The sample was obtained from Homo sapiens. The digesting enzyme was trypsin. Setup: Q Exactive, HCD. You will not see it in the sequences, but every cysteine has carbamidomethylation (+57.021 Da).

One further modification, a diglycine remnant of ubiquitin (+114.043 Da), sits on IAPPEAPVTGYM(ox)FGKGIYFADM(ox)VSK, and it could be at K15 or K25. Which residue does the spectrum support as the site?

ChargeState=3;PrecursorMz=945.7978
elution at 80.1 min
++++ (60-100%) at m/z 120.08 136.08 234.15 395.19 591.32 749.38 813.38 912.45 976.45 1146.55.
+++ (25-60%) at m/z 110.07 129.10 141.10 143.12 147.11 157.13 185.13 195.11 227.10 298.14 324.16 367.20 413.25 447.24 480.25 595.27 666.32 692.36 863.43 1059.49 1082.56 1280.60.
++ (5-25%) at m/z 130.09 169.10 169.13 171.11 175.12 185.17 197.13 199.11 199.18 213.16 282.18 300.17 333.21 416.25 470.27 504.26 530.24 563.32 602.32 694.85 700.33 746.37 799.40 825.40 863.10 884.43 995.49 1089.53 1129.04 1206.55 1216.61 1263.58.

The site turns out to be K15: IAPPEAPVTGYM(ox)FGK(gg)GIYFADM(ox)VSK. The assignment to K15 agrees with y2 at 234.15, y8 at 976.45 and y10 at 1146.55, while the assignment to K25 does not.

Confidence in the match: 99%
Fragment annotation: [(120.08, "imm(F)"), (129.10, "y1-18"), (130.09, "y1-17"), (136.08, "imm(Y)"), (147.11, "y1"), (157.13, "a2"), (185.13, "b2"), (234.15, "y2"), (282.18, "b3"), (298.14, "y5(2+)"), (324.16, "internal-PPE"), (333.21, "y3"), (395.19, "internal-APPE"), (413.25, "internal-K(gg)GI"), (416.25, "y4-64"), (447.24, "internal-FGK(gg)"), (470.27, "internal-GK(gg)GI"), (480.25, "y4"), (504.26, "internal-FGK(gg)G"), (591.32, "internal-PPEAPV"), (595.27, "y5"), (602.32, "y6-64"), (666.32, "y6"), (694.85, "y11(2+)"), (749.38, "y7-64"), (813.38, "y7"), (912.45, "y8-64"), (976.45, "y8"), (1082.56, "y10-64"), (1089.53, "y9"), (1129.04, "y19(2+)"), (1146.55, "y10")]